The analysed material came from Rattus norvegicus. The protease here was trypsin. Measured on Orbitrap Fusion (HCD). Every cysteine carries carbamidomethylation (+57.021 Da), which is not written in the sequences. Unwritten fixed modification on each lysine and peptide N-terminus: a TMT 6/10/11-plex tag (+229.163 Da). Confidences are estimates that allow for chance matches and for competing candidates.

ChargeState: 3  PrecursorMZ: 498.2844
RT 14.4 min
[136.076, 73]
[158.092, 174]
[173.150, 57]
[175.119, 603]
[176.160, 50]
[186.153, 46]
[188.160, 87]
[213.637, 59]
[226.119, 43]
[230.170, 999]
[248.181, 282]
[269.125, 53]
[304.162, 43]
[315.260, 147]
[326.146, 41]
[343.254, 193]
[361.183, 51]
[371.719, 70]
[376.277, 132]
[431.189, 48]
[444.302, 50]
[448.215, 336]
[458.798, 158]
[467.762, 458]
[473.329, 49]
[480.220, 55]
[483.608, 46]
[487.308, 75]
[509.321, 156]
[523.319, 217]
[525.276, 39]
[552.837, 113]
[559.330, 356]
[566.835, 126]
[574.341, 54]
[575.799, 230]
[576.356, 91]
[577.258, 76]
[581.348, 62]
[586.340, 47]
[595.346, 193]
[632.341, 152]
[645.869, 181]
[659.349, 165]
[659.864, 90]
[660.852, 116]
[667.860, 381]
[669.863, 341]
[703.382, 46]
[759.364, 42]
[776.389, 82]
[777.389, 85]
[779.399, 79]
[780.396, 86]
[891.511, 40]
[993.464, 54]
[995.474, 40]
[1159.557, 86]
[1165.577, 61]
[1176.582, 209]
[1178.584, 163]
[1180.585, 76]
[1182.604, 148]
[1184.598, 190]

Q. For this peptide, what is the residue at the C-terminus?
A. Arginine (R).

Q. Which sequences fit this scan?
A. ITDKESGER (0.99)

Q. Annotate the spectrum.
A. whole tag at 230.170, y1 at 175.119, y6(2+) at 467.762, b3 at 559.330, y4 at 448.215, y8(2+) at 575.799, b5(2+) at 523.319, b1 at 343.254, b7(2+) at 595.346, y1-NH3 at 158.092, b4(2+) at 458.798, a1 at 315.260, b6(2+) at 566.835, b8(2+) at 659.864, y5 at 577.258, TDK internal at 574.341, y3 at 361.183, b2 at 444.302, y4-NH3 at 431.189, b7-H2O(2+) at 586.340, TDKE internal at 703.382, y2 at 304.162, y7(2+) at 525.276

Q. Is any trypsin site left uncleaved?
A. After K4; 1 in total.

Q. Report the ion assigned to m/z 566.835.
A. The m/z 566.835 peak is b6(2+), meaning the first 6 residues (ITDKES), charge 2+.

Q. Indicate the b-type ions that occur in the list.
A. b1, b2, b3, b4, b5, b6, b7 and b8.

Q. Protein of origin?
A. Regulation of nuclear pre-mRNA domain-containing protein 1A (RGD1307374_predicted, A6J2K6), residues 308 to 316.